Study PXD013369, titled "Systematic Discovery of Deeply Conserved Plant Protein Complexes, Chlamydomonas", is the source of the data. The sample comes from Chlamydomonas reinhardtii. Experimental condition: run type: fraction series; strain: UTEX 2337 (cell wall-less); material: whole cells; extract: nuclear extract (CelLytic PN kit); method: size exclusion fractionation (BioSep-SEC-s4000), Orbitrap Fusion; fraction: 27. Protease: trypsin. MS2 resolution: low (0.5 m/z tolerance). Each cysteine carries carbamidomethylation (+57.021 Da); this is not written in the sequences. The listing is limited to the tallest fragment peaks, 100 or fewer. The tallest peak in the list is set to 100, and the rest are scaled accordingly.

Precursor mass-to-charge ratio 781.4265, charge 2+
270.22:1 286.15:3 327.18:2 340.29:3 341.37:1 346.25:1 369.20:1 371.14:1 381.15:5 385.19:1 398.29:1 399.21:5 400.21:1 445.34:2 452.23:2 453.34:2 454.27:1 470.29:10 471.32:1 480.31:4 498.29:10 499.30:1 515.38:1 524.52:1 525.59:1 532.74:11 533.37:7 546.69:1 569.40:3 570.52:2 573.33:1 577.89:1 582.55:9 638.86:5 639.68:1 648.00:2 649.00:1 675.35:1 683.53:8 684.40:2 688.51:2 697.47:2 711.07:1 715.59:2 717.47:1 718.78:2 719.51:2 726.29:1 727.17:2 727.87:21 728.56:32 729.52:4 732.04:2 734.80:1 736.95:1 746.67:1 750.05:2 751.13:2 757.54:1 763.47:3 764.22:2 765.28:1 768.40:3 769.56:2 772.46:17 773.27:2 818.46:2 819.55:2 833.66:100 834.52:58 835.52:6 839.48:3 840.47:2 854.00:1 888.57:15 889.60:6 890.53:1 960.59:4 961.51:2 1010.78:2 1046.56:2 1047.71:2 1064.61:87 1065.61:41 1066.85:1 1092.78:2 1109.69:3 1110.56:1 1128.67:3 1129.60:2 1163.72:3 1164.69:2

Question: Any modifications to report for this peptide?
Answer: No modification to report.

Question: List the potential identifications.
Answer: EGVLVPQAAQVGHTR
Probability: 99%
Other candidates: none found

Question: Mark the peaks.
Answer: y10+ 1064.61; y10+ 13C 1065.61; prec-H2O++ 772.46; y10++ 532.74; b5+ 498.29; y4+ 470.29; y11++ 582.55; b4-H2O+ 381.15; y12++ 638.86; b4+ 399.21; b5-H2O+ 480.31; b3+ 286.15; y7+ 768.40; y5+ 569.40; y11+ 1163.72; y8+ 839.48; y6+ 697.47; y11+ 13C 1164.69; y7+ 13C 769.56; y8+ 13C 840.47; b5+ 13C 499.30; y4+ 13C 471.32; b4+ 13C 400.21

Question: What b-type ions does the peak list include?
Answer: b3, b4 and b5.

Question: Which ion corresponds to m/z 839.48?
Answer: Peak m/z 839.48 -> y8+: the last 8 residues (AAQVGHTR), charge 1+.

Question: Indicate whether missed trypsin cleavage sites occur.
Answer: Missed cleavages: none.

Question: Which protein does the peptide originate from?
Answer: Uncharacterized protein (CHLRE_12g548350v5, A0A2K3D6E0), residues 4 to 18.